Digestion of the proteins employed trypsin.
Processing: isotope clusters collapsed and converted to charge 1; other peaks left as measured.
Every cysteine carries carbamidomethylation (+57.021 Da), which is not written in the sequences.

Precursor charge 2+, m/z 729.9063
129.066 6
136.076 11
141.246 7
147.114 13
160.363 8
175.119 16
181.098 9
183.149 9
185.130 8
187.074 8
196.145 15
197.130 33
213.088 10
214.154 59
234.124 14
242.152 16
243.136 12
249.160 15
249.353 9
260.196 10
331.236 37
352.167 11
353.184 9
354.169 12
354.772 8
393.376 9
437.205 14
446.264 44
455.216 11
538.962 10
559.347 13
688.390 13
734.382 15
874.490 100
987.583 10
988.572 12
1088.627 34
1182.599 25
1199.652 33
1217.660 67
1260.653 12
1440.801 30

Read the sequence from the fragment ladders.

Precursor m/z = 729.9063, charge = 2+, neutral mass = 1457.798 Da.

y series | from C-terminus | start H2O + H+ (19.018):
y1 147.114: +128.096 = K
y2 260.196: +113.082 = L/I
y3 331.236: +71.040 = A
y4 446.264: +115.028 = possibly D
y5 559.347: +113.083 = L/I
y6 688.390: +129.043 = E
y8 874.490: +186.100 = a gap (could be S + V, in either order)
y9 987.583: +113.093 = L/I
y10 1088.627: +101.044 = T
y11 1217.660: +129.033 = E
From the final y ion to the whole peptide (MH+): 241.15 = a gap (could be L/I + Q, in either order)

That gives <241.15>ETL<186.100>EL<115.028>ALK; these steps do not settle the rest. Read L as L or I.

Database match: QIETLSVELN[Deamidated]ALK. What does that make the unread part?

Gap 241.15 -> QI (241.143)
Gap 186.100 -> SV (186.100)
Gap 115.028 -> N[Deamidated] (115.027)
Peptide mass: 1457.798 Da (calculated).

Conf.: 99%
Peak annotations: 147.114 y1 | 185.130 int. AL | 187.074 int. N[Deamidated]A | 214.154 a2 | 242.152 b2 | 243.136 int. IE | 260.196 y2 | 331.236 y3 | 353.184 b3-H2O | 354.169 b3-NH3 | 446.264 y4 | 455.216 b4-NH3 | 559.347 y5 | 688.390 y6 | 874.490 y8 | 987.583 y9 | 1088.627 y10 | 1182.599 b11-NH3 | 1199.652 y11-H2O | 1217.660 y11